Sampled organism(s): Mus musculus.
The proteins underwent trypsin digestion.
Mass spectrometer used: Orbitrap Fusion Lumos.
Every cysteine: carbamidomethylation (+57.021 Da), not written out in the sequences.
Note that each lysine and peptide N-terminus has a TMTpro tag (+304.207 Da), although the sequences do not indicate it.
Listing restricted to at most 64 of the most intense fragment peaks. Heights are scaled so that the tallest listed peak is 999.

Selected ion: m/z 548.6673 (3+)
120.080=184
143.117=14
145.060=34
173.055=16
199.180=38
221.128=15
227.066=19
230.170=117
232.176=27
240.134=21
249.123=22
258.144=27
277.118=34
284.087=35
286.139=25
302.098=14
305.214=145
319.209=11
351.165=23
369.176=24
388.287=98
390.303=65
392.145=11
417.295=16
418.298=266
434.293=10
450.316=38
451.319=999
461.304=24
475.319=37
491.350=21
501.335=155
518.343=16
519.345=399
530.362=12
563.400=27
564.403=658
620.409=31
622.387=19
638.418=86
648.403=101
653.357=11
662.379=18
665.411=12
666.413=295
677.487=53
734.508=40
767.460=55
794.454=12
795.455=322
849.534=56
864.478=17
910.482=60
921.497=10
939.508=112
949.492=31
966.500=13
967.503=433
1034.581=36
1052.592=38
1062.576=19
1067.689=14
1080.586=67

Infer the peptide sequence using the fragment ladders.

The precursor at m/z 548.6673, charge 3+, has a neutral mass of 1642.980 Da.

y ladder (C-terminus first), start = water + proton (19.018):
y1 451.319: +432.301 = K(+304.21)
y2 564.403: +113.084 = L/I
y3 677.487: +113.084 = L/I
y4 734.508: +57.021 = G
y5 849.534: +115.026 = a mass that would fit D
Step from the last y ion to MH+: 794.45 = a stretch that the mass alone does not identify

We read the b series from the N-terminus, starting from a proton (1.007):
b1 418.298: +417.291 = L/I with the terminal +304.21
b2 519.345: +101.047 = T
b3 666.413: +147.068 = F
b4 795.455: +129.042 = E
b5 910.482: +115.027 = a mass that would fit D
b6 967.503: +57.021 = G
b7 1080.586: +113.083 = L/I
Whole peptide (MH+, less water) minus the last b ion: 545.39 = a gap (could be K(+304.21) + L/I, in either order)

So far the sequence reads LTFE[115.027 Da]GLLK, with masses in place of the unread parts. Each L may be isoleucine.

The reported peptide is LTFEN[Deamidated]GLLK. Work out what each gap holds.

Gap 115.027 -> N[Deamidated] (115.027)
The whole peptide comes to 1642.979 Da, against 1642.980 measured.

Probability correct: 0.99
Peaks accounted for: 120.080 -> F immonium, 145.060 -> N[Deamidated]G-CO internal, 173.055 -> N[Deamidated]G internal, 221.128 -> TF-CO internal, 249.123 -> TF internal, 277.118 -> FE internal, 284.087 -> EN[Deamidated]G-H2O internal, 286.139 -> N[Deamidated]GL internal, 302.098 -> EN[Deamidated]G internal, 305.214 -> whole tag, 390.303 -> a1, 392.145 -> FEN[Deamidated] internal, 418.298 -> b1, 434.293 -> y1-NH3, 451.319 -> y1, 491.350 -> a2, 501.335 -> b2-H2O, 519.345 -> b2, 564.403 -> y2, 638.418 -> a3, 648.403 -> b3-H2O, 666.413 -> b3, 677.487 -> y3, 734.508 -> y4, 767.460 -> a4, 795.455 -> b4, 849.534 -> y5, 910.482 -> b5, 939.508 -> a6, 949.492 -> b6-H2O, 967.503 -> b6, 1052.592 -> a7, 1062.576 -> b7-H2O, 1080.586 -> b7